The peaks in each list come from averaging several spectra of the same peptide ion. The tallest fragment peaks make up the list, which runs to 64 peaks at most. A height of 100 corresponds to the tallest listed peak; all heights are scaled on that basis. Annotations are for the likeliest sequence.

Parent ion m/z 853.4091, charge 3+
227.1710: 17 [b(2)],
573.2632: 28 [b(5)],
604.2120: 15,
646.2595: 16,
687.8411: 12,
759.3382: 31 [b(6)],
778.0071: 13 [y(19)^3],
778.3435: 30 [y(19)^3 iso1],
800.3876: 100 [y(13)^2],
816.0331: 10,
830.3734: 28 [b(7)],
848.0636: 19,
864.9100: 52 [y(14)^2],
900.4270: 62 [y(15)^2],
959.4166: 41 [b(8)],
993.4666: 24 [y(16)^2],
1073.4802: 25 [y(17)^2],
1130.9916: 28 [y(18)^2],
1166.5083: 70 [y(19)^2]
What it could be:
  LIADC[+57.0215]WAEPENRPSC[+57.0215]QEILTR [0.90]
PTMs: carbamidomethylation on C5 and carbamidomethylation on C15
Molecular formula: C108H172N32O36S2
Calculated mass: 2557.2053 Da
Residues whose order the peaks leave open: P9-R21

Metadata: organism=Zea mays. Fragmented using CID.